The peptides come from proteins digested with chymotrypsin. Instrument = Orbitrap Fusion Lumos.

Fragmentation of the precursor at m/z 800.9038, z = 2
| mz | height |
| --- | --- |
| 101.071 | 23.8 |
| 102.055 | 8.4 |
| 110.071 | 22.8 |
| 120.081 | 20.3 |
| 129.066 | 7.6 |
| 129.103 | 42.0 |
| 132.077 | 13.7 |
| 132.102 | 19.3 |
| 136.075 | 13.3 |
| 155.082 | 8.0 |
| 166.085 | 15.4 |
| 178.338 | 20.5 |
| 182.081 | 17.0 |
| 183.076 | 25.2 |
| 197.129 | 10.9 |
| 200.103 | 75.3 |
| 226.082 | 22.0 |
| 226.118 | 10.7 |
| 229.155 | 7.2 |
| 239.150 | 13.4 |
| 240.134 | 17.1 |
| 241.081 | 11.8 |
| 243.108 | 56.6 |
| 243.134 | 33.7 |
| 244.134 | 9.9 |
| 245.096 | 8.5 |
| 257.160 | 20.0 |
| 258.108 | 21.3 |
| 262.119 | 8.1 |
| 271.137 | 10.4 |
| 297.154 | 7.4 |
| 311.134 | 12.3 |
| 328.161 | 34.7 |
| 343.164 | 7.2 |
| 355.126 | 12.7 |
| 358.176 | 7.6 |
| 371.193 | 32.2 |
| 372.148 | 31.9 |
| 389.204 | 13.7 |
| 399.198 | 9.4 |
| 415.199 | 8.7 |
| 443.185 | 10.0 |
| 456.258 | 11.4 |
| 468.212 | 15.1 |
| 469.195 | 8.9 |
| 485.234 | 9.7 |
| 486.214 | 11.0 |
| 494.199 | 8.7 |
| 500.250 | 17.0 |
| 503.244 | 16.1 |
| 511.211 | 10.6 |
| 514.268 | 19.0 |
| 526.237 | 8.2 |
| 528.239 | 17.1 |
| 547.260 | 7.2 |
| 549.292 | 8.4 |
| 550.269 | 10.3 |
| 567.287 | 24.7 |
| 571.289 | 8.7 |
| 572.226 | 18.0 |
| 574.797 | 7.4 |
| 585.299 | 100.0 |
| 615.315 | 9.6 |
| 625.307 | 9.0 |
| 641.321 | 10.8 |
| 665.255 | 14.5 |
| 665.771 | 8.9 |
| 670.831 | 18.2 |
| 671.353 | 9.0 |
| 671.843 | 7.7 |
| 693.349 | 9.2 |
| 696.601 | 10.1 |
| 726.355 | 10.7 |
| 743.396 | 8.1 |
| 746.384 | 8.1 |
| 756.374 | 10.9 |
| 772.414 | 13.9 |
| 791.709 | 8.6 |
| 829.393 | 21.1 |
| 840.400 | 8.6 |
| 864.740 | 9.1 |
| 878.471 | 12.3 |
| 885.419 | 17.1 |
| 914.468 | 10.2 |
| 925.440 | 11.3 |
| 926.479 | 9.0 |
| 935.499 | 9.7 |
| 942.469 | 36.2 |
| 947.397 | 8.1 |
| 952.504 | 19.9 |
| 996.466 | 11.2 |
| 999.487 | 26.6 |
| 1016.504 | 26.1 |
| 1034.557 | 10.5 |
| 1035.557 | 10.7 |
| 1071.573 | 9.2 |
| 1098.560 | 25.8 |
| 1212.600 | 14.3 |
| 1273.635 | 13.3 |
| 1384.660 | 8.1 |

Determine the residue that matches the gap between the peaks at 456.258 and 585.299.
The step is 129.041; glutamate (E) has residue mass 129.043 and matches it.

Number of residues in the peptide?
14 residues.

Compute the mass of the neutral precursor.
From (m/z − 1.00728) × 2 we get 1599.793 Da.

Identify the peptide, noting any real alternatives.
AQQKEPM(+15.99)IGVNQEL, high

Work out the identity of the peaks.
101.071 imm. Q | 102.055 imm. E | 132.102 y1 | 183.076 b2-NH3 | 200.103 b2 | 243.108 int. NQ | 243.134 y2-H2O | 245.096 int. PM(+15.99) | 257.160 int. QK | 258.108 int. QE | 271.137 int. GVN | 311.134 b3-NH3 | 328.161 b3 | 358.176 int. PM(+15.99)I | 371.193 y3-H2O | 372.148 int. NQE | 389.204 y3 | 399.198 int. GVNQ | 415.199 b7++ | 456.258 b4 | 485.234 y4-H2O | 486.214 y4-NH3 | 500.250 b9++ | 503.244 y4 | 514.268 int. PM(+15.99)IGV | 567.287 b5-H2O | 585.299 b5 | 641.321 y6-H2O | 670.831 b12++ | 726.355 b13-H2O++ | 756.374 y13-H2O++ | 772.414 y7 | 829.393 b7 | 878.471 b8-CH4SO | 925.440 b8-NH3 | 935.499 b9-CH4SO | 942.469 b8 | 952.504 y9-CH4SO | 999.487 b9 | 1016.504 y9 | 1034.557 b10-CH4SO | 1035.557 b10-CH4SO isotope | 1098.560 b10 | 1212.600 b11 | 1273.635 y11 | 1384.660 y12-NH3

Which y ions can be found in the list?
y1, y3, y4, y7, y9 and y11.

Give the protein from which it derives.
Alpha-S1-casein (CSN1S1, P02662, Bos taurus), residues 144 to 157.

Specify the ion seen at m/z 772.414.
The ion observed at m/z 772.414 is y7. It represents the last 7 residues (IGVNQEL), charge 1+.

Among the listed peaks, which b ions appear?
b2, b3, b4, b5, b7, b8, b9, b10, b11 and b12.